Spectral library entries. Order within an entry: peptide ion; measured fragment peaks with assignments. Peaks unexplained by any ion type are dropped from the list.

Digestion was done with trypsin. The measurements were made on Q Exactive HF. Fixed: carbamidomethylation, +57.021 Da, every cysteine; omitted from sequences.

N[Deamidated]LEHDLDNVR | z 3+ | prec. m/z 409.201
86.097,100 imm. L/I
87.056,4 imm. N
88.040,19 a1
102.055,5 imm. E
110.072,26 imm. H
158.092,4 y1-NH3
175.119,26 y1
201.124,68 a2
215.140,7 internal-LE-CO
229.118,5 b2
239.114,3 internal-EH-CO
243.134,6 internal-LE
249.099,16 internal-EH-H2O
253.093,7 internal-HD
267.109,13 internal-EH
274.188,13 y2
364.126,13 internal-EHD-H2O
371.204,5 y3-NH3
382.136,6 internal-EHD
388.231,20 y3
434.719,13 y7++
486.228,4 y4-NH3
490.235,10 y8-H2O++
499.240,3 y8++
503.259,17 y4
592.239,3 b5-H2O
610.247,4 b5
616.344,11 y5
731.370,20 y6
Confidence: 0.98

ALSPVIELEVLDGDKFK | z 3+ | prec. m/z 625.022
129.103,23 y1-H2O
130.087,6 y1-NH3
147.113,10 y1
157.098,16 internal-SP-CO
157.134,100 a2
169.134,30 internal-PV-CO
185.093,19 internal-SP
185.129,64 b2
185.165,10 internal-VI-CO
197.129,31 internal-PV
201.124,10 internal-LS
213.160,6 internal-VI
215.140,9 internal-IE-CO
229.118,7 internal-EV
243.134,18 internal-IE
266.150,7 internal-SPV-H2O
272.160,13 b3
284.161,34 internal-SPV
294.181,9 y2
310.213,9 internal-PVI
342.204,7 internal-VIE
356.220,5 internal-IEL
372.179,4 internal-ELE
397.248,6 internal-LSPV
411.723,5 y7++
422.278,14 y3
439.256,17 internal-PVIE
448.221,4 internal-GDKF
471.247,3 internal-ELEV
594.326,29 y5
646.842,5 y11++
681.386,12 internal-PVIELE
703.383,12 y12++
709.352,31 y6
752.921,5 y13++
801.442,9 y14++
822.436,30 y7
844.959,6 y15++
921.507,19 y8
1032.540,4 y9-H2O
1050.549,17 y9
1163.631,16 y10
1274.667,5 y11-H2O
1292.675,21 y11
1405.762,14 y12
1504.833,4 y13
1505.828,4 y13 M+1
Confidence: 0.99